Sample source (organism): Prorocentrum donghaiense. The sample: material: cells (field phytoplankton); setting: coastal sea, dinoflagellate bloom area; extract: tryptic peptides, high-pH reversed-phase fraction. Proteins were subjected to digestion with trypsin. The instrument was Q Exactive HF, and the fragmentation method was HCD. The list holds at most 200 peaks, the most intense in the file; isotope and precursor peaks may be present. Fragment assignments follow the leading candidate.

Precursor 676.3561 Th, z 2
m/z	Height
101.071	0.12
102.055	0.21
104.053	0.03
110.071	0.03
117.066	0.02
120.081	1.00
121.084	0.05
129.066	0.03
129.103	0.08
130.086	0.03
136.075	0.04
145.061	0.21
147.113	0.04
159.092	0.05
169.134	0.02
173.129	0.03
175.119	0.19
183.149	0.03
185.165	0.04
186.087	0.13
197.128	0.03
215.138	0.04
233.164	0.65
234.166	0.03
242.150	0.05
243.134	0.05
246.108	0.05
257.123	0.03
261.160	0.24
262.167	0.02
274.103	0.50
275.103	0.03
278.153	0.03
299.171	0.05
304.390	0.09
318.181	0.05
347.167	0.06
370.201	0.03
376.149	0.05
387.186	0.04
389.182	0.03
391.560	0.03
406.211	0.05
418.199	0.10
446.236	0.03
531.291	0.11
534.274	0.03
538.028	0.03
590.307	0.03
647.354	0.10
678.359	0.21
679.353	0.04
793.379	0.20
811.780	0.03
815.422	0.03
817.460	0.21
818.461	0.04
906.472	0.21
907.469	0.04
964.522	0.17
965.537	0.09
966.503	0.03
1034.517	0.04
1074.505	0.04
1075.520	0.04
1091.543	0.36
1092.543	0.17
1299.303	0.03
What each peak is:
175.119	y1
347.167	y3
418.199	y4
531.291	y5
678.359	y6
793.379	y7
906.472	y8
1034.517	y9
1091.543	y10
261.160	b2
318.181	b3
446.236	b4
1074.505	y10-NH3
233.164	a2
129.066	int AG
186.087	int GQ
242.150	int QL
299.171	int LGQ
101.071	imm Q
120.081	imm F
121.084	imm F 13C
234.166	a2 13C
907.469	y8 13C
1092.543	y10 13C
Likeliest peptide: FLGQLDFLAGDR
Posterior probability: 99%
Other possibilities: -
Modifications: none | Formula: C62H94N16O18 | Matched intensity: 59% | Bond coverage: 9 of 11 | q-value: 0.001 | Protein: STAS domain-containing protein (PCOR1329_LOCUS70134, A0ABN9WVK2) | Residues: 335-346 | Stretches of unproven order: F1-L2, G10-D11